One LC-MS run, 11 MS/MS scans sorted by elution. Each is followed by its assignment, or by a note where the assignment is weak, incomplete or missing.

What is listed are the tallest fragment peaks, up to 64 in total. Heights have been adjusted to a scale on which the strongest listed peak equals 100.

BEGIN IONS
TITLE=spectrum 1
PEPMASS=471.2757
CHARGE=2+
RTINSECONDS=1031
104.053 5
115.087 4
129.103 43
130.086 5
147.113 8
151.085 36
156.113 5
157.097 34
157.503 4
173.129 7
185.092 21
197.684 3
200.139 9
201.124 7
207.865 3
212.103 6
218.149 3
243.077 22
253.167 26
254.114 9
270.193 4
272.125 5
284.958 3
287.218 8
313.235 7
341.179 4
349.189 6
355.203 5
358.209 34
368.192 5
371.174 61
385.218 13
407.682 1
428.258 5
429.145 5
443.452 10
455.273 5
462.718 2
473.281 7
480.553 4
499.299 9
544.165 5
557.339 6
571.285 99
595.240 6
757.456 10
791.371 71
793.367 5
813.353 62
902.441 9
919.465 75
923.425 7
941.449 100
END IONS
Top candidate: SPSLAKPNK
Estimated probability: 0.90
Close rivals: none in contention
Annotation: y1-H2O (129.103) | a2 (157.097) | y3 (358.209) | b2 (185.092) | y7 (757.456) | b3-H2O (254.114) | y1 (147.113) | y5 (557.339) | b3 (272.125) | y1-NH3 (130.086) | y3-NH3 (341.179)

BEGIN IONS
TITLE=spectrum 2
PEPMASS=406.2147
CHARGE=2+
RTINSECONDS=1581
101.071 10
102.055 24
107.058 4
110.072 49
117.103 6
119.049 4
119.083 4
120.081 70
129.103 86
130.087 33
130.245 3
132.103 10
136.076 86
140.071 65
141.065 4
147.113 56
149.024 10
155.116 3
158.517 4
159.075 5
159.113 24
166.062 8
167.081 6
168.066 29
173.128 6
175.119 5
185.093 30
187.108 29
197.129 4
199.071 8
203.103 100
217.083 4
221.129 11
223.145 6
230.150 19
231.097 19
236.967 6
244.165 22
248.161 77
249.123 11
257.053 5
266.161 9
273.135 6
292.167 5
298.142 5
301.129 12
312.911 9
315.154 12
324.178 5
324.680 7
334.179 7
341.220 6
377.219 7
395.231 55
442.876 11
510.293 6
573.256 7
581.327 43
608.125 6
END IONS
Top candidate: TESVFTK
Estimated probability: 0.40
Close rivals: another sequence or form, 0.60
Annotation: a2 (203.103) | y1-H2O (129.103) | y2 (248.161) | immonium F (120.081) | y1 (147.113) | y3 (395.231) | y5 (581.327) | y1-NH3 (130.087) | internal SV (187.108) | internal SV-CO (159.113) | immonium E (102.055) | y2-H2O (230.150) | b2 (231.097) | internal FT (249.123) | internal FT-CO (221.129) | internal ES-H2O (199.071) | internal SVF (334.179) | y3-H2O (377.219) | internal ES (217.083)

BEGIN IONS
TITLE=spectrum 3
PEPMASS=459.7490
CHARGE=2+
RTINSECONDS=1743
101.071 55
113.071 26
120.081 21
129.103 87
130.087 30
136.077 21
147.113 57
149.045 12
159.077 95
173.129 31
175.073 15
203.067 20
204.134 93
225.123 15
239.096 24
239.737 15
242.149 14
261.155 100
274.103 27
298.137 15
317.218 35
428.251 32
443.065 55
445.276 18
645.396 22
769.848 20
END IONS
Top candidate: TGDSLQIGK
Estimated probability: 0.98
Close rivals: none in contention
Annotation: b2 (159.077) | y2 (204.134) | y1-H2O (129.103) | y1 (147.113) | immonium Q (101.071) | y3 (317.218) | y4-NH3 (428.251) | y1-NH3 (130.087) | b3 (274.103) | y6 (645.396) | internal DS (203.067) | y4 (445.276) | internal DS-CO (175.073) | internal LQ (242.149)

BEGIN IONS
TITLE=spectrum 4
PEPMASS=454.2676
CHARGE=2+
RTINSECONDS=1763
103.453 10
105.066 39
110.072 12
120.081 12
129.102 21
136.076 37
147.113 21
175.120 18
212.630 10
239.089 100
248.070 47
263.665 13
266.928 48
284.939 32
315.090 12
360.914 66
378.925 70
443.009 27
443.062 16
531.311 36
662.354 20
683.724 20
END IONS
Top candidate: not identified

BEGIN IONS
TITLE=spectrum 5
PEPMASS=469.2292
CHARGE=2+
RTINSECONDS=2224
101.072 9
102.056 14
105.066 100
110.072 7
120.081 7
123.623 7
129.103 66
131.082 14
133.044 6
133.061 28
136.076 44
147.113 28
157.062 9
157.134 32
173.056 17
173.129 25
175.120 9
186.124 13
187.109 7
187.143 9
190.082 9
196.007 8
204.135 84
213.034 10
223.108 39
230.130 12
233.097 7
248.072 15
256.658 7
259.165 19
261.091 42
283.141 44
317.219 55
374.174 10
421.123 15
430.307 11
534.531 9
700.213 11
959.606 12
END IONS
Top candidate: SC(cam)EMLLGK
Estimated probability: 0.85
Close rivals: another sequence or form, 0.15
Annotation: y2 (204.135) | y1-H2O (129.103) | y3 (317.219) | y1 (147.113) | internal C(cam)EM (421.123) | b2 (248.072) | immonium E (102.056) | y2-H2O (186.124) | y4 (430.307) | internal EML (374.174) | y2-NH3 (187.109) | immonium C(cam) (133.044)

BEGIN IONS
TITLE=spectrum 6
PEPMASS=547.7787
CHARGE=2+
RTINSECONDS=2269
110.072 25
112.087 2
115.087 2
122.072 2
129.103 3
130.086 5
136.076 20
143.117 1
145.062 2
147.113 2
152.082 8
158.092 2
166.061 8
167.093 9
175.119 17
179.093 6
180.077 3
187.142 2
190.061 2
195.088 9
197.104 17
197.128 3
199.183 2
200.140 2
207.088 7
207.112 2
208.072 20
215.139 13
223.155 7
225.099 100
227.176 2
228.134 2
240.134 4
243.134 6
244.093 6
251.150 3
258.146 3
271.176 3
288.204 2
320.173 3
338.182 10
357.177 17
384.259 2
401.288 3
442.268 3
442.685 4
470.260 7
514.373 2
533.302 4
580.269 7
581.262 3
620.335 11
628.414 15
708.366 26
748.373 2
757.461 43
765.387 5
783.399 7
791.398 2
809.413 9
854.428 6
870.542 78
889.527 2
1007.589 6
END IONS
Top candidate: unidentified
Part of the spectrum fits: SHIENIIIR, 2+, precursor 547.82. Ions: y1 (175.119) | b2 (225.099) | y2 (288.204) | b3 (338.182) | y3 (401.288) | y4 (514.373) | y5 (628.414) | y6 (757.461) | y7 (870.542)

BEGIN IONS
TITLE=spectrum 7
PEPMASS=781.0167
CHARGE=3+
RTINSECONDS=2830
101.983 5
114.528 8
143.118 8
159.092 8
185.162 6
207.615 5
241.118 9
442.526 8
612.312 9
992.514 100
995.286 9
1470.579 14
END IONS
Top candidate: no confident match

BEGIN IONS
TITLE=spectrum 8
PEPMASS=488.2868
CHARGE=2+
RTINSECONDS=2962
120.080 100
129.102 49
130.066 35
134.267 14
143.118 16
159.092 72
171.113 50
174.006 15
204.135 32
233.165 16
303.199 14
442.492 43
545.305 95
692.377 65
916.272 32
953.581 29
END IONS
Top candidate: none found

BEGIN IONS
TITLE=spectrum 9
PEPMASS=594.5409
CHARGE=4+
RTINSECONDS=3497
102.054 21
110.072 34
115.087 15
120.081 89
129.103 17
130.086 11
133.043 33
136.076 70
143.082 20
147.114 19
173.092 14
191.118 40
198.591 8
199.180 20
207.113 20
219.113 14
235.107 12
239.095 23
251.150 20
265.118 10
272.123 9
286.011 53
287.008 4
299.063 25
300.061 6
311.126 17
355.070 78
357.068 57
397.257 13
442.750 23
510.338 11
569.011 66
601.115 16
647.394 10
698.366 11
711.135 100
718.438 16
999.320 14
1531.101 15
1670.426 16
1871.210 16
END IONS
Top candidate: FATDESAC(cam)VAAEYEIAHLHIK
Estimated probability: 0.90
Close rivals: none in contention
Annotation: immonium F (120.081) | immonium Y (136.076) | a2 (191.118) | immonium H (110.072) | immonium C(cam) (133.043) | immonium E (102.054) | y1 (147.114) | y1-H2O (129.103) | y6 (718.438) | b2 (219.113) | y3 (397.257) | y1-NH3 (130.086) | y4 (510.338) | y5 (647.394) | internal AAE (272.123)

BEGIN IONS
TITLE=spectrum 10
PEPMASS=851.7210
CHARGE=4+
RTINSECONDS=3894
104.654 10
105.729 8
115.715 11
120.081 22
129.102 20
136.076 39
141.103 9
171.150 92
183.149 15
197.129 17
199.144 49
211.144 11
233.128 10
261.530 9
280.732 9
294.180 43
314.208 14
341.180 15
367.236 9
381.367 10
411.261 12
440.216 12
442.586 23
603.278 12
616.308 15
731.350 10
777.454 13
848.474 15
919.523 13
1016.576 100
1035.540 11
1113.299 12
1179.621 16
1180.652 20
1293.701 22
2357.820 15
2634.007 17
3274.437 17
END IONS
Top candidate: VVITAPDKQFPLDNYPITVLYPAAGTGSSLKK
Estimated probability: 0.60
Close rivals: another sequence or form, 0.40
Annotation: y11 (1016.576) | a2 (171.150) | b2 (199.144) | immonium Y (136.076) | immonium F (120.081) | y1-H2O (129.102) | y12 (1179.621) | y9 (848.474) | internal PDKQF (616.308) | internal PL-CO (183.149) | internal PDK (341.180) | internal VIT (314.208) | y8 (777.454) | y10 (919.523) | internal PLDNY (603.278) | internal PITV (411.261) | internal PLDN (440.216) | internal PL (211.144)

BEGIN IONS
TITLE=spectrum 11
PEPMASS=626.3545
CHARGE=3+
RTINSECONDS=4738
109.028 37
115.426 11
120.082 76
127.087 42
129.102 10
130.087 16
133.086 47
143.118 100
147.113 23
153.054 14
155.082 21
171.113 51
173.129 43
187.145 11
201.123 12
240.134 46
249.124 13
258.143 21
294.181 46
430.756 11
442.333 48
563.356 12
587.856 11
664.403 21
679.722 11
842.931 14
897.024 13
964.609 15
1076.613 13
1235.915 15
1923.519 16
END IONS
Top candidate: GLSLFEGPPTTITGLVFK
Estimated probability: 0.90
Close rivals: none in contention
Annotation: a2 (143.118) | immonium F (120.082) | b2 (171.113) | b3-H2O (240.134) | y2 (294.181) | internal LS-CO (173.129) | internal GP-CO (127.087) | y1 (147.113) | internal GP (155.082) | y6 (664.403) | b3 (258.143) | y1-NH3 (130.087) | internal LS (201.123) | y5 (563.356) | y1-H2O (129.102)

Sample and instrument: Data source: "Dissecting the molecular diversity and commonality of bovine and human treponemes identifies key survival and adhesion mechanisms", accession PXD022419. Sample conditions: material: cell pellet. The peptides result from digestion with trypsin. Spectrometer: Q Exactive.